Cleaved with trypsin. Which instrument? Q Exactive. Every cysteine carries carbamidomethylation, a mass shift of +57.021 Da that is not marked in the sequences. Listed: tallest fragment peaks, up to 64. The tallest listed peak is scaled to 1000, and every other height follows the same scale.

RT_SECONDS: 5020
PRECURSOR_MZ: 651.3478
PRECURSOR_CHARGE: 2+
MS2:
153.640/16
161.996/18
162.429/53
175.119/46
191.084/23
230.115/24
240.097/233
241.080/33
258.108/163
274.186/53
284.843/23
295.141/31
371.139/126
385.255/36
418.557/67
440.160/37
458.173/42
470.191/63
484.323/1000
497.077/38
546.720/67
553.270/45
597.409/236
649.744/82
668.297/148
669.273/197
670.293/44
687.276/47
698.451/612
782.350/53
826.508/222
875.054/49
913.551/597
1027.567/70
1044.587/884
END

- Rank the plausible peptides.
  EQMSQTLPIRV
Chance of being right: 0.99

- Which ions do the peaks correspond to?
  274.19 is y2 +RV; 484.32 is y4 +PI; 597.41 is y5 +L; 698.45 is y6 +T; 826.51 is y7 +Q; 913.55 is y8 +S; 1044.59 is y9 +M; 258.11 is b2 +EQ; 1027.57 is y9-NH3; 240.10 is b2-H2O; 241.08 is b2-NH3; 371.14 is b3-H2O; 458.17 is b4-H2O; 687.28 is b6-H2O; 230.12 is a2